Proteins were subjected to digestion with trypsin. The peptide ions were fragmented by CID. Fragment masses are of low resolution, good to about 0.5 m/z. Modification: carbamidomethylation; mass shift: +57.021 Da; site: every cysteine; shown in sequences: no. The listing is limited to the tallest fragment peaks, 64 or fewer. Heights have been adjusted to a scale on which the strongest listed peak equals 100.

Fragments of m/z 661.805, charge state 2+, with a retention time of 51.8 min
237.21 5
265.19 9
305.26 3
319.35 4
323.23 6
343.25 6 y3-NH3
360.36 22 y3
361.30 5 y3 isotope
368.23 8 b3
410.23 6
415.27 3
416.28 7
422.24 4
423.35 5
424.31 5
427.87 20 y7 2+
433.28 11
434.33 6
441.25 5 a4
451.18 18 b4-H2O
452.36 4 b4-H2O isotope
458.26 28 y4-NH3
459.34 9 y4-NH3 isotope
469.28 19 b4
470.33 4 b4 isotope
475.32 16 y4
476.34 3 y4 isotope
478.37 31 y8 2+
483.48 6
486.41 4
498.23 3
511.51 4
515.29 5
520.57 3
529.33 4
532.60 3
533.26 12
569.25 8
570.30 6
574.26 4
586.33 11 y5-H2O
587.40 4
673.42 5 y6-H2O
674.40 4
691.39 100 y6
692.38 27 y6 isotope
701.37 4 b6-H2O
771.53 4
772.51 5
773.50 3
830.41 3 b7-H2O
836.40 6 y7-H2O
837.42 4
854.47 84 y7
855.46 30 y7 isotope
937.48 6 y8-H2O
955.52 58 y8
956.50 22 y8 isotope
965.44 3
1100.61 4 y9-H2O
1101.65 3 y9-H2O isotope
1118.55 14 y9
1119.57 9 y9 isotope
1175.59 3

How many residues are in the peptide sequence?
It contains 11 residues.

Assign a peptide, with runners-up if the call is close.
GFYTYSEDGKR (99%)

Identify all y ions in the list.
y3, y4, y6, y7, y8 and y9.

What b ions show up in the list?
b3 and b4.

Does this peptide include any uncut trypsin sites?
1, after K10.